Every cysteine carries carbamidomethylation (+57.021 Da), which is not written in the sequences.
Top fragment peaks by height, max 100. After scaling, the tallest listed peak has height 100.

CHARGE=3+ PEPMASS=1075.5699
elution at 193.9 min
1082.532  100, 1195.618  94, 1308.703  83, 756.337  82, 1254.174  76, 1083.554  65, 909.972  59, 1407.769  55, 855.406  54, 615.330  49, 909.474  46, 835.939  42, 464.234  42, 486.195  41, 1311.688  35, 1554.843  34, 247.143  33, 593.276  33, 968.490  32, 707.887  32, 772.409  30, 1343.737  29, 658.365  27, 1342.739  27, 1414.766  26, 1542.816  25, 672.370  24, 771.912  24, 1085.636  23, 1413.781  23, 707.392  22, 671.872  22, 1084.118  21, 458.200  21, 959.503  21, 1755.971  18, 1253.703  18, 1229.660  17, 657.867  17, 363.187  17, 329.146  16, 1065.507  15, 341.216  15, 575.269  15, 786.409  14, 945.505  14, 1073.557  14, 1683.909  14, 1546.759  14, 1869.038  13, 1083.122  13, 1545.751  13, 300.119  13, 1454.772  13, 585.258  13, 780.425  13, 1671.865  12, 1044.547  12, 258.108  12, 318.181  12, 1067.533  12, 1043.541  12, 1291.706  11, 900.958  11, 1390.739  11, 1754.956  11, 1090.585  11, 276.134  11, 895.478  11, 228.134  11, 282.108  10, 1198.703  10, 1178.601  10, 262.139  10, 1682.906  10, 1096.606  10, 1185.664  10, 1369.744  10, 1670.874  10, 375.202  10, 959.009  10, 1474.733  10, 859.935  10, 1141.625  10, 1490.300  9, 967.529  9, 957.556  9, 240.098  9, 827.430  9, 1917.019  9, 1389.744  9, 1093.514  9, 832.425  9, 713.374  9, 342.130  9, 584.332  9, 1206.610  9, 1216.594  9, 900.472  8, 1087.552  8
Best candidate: VFAENKEIQK[+42.0106]LAEQFVLLNLVYETTDK
Conf.: low
Could also be: [+42.0106]-VFAENKEIQKLAEQFVLLNLVYETTDK (low); VFAENK[+42.0106]EIQKLAEQFVLLNLVYETTDK (very low)
Localization is not certain.
Source protein: Anterior gradient protein 2 homolog (AGR2, O95994) | Position in protein: 90-116 | Taxon: Homo sapiens
Fragment matches under the best match:
228.134,internal LN
240.098,internal EQ-18
247.143,b2
258.108,internal EQ
262.139,y2
276.134,internal QF
318.181,b3
329.146,internal AEQ
341.216,internal LLN
363.187,y3
375.202,internal QFV
464.234,y4
575.269,y5-18
593.276,y5
615.330,b10^2
671.872,b11^2
672.370,b11^2 M+1
707.392,b12^2
707.887,b12^2 M+1
756.337,y6
771.912,b13^2
772.409,b13^2 M+1
827.430,b14-17^2
835.939,b14^2
855.406,y7
900.472,b15-18^2
900.958,b15-17^2
909.474,b15^2
909.972,b15^2 M+1
959.009,b16^2
959.503,b16^2 M+1
968.490,y8
1065.507,y9-17
1082.532,y9
1178.601,y10-17
1185.664,b20^2
1195.618,y10
1229.660,b10
1308.703,y11
1342.739,b11
1343.737,b11 M+1
1389.744,y23^2
1390.739,y12-17
1407.769,y12
1413.781,b12
1542.816,b13
1554.843,y13
1670.874,b14
1671.865,b14 M+1
1682.906,y14
1683.909,y14 M+1
1917.019,b16

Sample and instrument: Species sampled: Homo sapiens. The sample: material: colon mucosal biopsy (sigmoid colon); clinical group: healthy; treatment: formalin-fixed paraffin-embedded; time: 0 min before stabilization; method: label-free nanoLC-MS/MS, Q Exactive Plus, positive HCD. Proteolytic enzyme: trypsin. Peptide fragmentation: HCD.